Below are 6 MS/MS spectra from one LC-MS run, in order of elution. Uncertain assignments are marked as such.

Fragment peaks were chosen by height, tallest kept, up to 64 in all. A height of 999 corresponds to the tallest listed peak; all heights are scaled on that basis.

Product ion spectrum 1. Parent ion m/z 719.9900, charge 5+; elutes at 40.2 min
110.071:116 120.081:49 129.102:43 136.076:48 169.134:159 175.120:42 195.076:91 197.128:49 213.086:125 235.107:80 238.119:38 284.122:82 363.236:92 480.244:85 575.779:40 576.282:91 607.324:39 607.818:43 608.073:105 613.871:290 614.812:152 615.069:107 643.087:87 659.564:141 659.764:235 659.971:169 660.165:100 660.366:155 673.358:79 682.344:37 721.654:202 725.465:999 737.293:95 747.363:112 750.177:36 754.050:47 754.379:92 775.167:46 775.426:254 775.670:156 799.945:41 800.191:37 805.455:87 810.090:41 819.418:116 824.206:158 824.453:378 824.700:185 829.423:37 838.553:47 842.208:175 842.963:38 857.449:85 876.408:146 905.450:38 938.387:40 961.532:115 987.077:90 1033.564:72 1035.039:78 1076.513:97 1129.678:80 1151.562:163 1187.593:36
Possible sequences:
- ETAPVSQPENKPESKPGPVGPELPPGHIPIQVIR as its M+1 isotope (low)
Peaks accounted for: 110.071 -> imm(H); 175.120 -> y1; 213.086 -> b2-H2O; 284.122 -> b3-H2O; 363.236 -> y6^2+; 480.244 -> b5-H2O; 613.871 -> y11^2+; 659.564 -> y31^5+; 659.764 -> y31^5+ isotope; 659.971 -> y31^5+ 2nd isotope; 725.465 -> y6; 805.455 -> y23^3+; 838.553 -> y7; 961.532 -> y27^3+; 987.077 -> y19^2+; 1129.678 -> y10

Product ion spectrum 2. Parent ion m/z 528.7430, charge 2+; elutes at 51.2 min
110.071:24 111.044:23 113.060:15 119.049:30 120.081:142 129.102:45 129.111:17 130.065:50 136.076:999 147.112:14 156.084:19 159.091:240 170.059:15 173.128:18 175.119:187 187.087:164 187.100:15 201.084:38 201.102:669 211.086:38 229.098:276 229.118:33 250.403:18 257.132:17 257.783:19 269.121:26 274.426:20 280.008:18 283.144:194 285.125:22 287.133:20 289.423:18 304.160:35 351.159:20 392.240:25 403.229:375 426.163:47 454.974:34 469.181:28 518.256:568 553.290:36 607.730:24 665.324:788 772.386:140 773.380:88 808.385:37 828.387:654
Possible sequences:
- (ac)-WYFDVER (very high)
Theoretical neutral mass: 1055.4712 Da
Mass error: +0.2 ppm
Peaks accounted for: 120.081 -> imm(F); 136.076 -> imm(Y); 159.091 -> imm(W); 175.119 -> y1; 201.102 -> a1; 229.098 -> b1; 229.118 -> VE internal; 287.133 -> y2-NH3; 304.160 -> y2; 403.229 -> y3; 426.163 -> YFD internal; 518.256 -> y4; 665.324 -> y5; 828.387 -> y6

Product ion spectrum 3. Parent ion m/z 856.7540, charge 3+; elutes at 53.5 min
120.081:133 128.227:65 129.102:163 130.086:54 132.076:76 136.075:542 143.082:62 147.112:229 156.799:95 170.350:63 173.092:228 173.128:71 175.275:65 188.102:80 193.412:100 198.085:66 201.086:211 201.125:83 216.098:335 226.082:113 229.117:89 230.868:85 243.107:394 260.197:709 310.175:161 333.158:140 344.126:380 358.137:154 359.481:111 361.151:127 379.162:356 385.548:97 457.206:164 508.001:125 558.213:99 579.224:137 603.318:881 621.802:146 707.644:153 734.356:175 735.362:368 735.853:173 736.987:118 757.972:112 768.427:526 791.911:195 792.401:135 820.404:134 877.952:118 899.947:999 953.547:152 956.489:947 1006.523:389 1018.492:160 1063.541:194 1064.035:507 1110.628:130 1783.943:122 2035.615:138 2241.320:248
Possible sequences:
- AENQDVISEILNSHGNIMPMDIK (very high)
Theoretical neutral mass: 2567.2360 Da
Mass error: +1.6 ppm
Peaks accounted for: 129.102 -> y1-H2O; 130.086 -> y1-NH3; 147.112 -> y1; 173.092 -> a2; 173.128 -> IS-CO internal; 201.086 -> b2; 201.125 -> IS internal; 229.117 -> DI internal; 243.107 -> NQ internal; 260.197 -> y2; 344.126 -> PMD internal; 358.137 -> NQD internal; 457.206 -> NQDV internal; 558.213 -> b5; 603.318 -> y5; 621.802 -> y11^2+; 734.356 -> y6; 735.362 -> y13^2+; 791.911 -> y14^2+; 899.947 -> y16^2+; 956.489 -> y17^2+; 1018.492 -> y9; 1063.541 -> y19^2+

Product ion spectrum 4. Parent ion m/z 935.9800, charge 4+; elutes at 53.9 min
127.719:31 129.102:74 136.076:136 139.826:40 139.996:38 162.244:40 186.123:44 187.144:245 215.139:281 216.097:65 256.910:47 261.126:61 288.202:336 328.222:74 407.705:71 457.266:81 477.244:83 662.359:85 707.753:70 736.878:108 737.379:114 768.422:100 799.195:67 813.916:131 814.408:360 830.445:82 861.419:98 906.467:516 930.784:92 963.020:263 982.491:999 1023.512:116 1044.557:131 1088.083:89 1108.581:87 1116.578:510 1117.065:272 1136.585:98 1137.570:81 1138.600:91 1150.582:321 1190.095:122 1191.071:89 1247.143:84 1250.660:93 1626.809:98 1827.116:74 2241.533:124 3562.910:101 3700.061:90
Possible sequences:
- TLLEGPDPAELLLM(ox)GSYLGKPGPPQPAPAPEGQDLR (high)
Theoretical neutral mass: 3739.9131 Da
Mass error: -5.9 ppm
Peaks accounted for: 136.076 -> imm(Y); 186.123 -> GK internal; 187.144 -> a2; 215.139 -> b2; 261.126 -> LM(ox) internal; 288.202 -> y2; 328.222 -> b3; 407.705 -> y7^2+; 457.266 -> b4; 477.244 -> PGPPQ internal; 736.878 -> y14^2+; 737.379 -> y14^2+ isotope; 813.916 -> y16^2+; 814.408 -> y7; 906.467 -> y18^2+; 963.020 -> y19^2+; 982.491 -> y9; 1023.512 -> b10; 1044.557 -> y20^2+; 1088.083 -> y21^2+; 1116.578 -> y22^2+; 1136.585 -> b11; 1150.582 -> y11; 1190.095 -> y23^2+; 1626.809 -> y16

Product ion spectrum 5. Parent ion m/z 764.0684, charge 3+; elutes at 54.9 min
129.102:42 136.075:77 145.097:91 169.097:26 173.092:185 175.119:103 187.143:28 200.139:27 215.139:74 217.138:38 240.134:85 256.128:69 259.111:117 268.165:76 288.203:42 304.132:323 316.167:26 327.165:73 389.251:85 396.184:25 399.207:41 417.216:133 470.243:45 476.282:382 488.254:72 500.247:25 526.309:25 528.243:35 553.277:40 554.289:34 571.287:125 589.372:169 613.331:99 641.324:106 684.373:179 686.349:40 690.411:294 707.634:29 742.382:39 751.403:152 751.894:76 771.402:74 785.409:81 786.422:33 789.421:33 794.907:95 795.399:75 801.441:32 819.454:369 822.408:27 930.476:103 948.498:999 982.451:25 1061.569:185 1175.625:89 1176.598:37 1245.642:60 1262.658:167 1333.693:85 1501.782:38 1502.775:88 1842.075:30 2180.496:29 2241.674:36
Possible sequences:
- TAMIATISPAASNIEETLSTLR (very high)
Theoretical neutral mass: 2289.1886 Da
Mass error: -2.3 ppm
Peaks accounted for: 145.097 -> a2; 169.097 -> PA internal; 173.092 -> b2; 175.119 -> y1; 187.143 -> TI-CO internal; 215.139 -> TI internal; 240.134 -> PAA internal; 256.128 -> SPA internal; 288.203 -> y2; 304.132 -> b3; 316.167 -> AMI internal; 327.165 -> SPAA internal; 389.251 -> y3; 399.207 -> b4-H2O; 417.216 -> b4; 470.243 -> b5-H2O; 476.282 -> y4; 488.254 -> b5; 554.289 -> PAASNI internal; 571.287 -> b6-H2O; 684.373 -> b7-H2O; 690.411 -> y6; 751.403 -> y14^2+; 771.402 -> b8-H2O; 789.421 -> b8; 794.907 -> y15^2+; 801.441 -> y7-H2O; 819.454 -> y7; 948.498 -> y8; 1175.625 -> y10; 1262.658 -> y11; 1333.693 -> y12; 1501.782 -> y14

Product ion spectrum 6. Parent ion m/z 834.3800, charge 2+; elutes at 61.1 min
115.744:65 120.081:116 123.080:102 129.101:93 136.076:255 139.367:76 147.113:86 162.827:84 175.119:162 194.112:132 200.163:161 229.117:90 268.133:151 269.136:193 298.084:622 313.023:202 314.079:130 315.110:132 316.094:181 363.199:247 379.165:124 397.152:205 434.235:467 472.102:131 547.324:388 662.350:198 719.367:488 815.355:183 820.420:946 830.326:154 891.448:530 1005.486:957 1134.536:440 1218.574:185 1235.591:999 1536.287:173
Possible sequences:
- C(cam)ATVTENATGDLATSR as its M+1 isotope (high)
Theoretical neutral mass: 1665.7628 Da
Peaks accounted for: 175.119 -> y1; 229.117 -> DL internal; 315.110 -> b3-H2O; 363.199 -> y3; 434.235 -> y4; 547.324 -> y5; 662.350 -> y6; 719.367 -> y7; 820.420 -> y8; 830.326 -> b8-NH3; 891.448 -> y9; 1005.486 -> y10; 1134.536 -> y11; 1218.574 -> y12-NH3; 1235.591 -> y12

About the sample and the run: Organism of origin: Homo sapiens. Proteins were cut into peptides with trypsin. Fragmentation was done with HCD.